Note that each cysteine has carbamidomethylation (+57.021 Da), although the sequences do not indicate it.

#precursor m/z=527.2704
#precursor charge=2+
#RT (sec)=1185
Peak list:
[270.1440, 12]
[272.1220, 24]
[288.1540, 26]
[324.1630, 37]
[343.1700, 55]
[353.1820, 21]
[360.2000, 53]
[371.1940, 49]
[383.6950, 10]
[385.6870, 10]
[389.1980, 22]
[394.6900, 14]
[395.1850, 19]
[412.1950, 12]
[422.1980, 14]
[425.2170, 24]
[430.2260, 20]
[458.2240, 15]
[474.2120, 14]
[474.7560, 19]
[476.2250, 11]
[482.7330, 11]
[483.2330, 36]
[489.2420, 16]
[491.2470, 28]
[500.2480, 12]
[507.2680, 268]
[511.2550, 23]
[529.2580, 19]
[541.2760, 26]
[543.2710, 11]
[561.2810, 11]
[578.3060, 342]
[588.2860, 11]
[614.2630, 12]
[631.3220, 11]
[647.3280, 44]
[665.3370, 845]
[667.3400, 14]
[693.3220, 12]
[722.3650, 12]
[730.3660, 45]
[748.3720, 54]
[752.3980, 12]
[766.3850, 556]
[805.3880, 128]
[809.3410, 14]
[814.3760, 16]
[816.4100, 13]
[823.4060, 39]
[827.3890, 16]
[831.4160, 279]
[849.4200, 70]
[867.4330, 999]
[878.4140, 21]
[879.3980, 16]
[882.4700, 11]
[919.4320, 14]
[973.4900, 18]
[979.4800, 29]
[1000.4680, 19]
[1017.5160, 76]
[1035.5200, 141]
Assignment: SVTTSAFNAR (high)
Elemental formula: C44H72N14O16
Calculated mass: 1052.5251 Da
Error: +1.1 ppm
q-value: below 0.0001
Organism: Flavobacterium johnsoniae
Neutral mass: 1052.526 Da
Annotation:
| m/z | ion |
|---|---|
| 270.14 | b3-H2O |
| 288.15 | b3 |
| 324.16 | y6-H2O++ |
| 343.17 | y3-NH3 |
| 360.20 | y3 |
| 371.19 | b4-H2O |
| 383.70 | y7++ |
| 425.22 | y8-H2O++ |
| 458.22 | b5-H2O |
| 507.27 | y4 |
| 529.26 | b6-H2O |
| 561.28 | y5-NH3 |
| 578.31 | y5 |
| 647.33 | y6-H2O |
| 665.34 | y6 |
| 748.37 | y7-H2O |
| 766.39 | y7 |
| 849.42 | y8-H2O |
| 867.43 | y8 |

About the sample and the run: The sample originates from Flavobacterium johnsoniae. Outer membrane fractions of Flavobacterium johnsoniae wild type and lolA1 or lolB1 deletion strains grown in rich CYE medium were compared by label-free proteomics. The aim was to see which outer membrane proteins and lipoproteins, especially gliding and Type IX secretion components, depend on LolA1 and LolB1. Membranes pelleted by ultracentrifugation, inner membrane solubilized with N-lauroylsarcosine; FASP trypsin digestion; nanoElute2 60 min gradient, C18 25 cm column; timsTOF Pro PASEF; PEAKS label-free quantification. Protease used: trypsin. Instrument for these spectra: timsTOF Pro.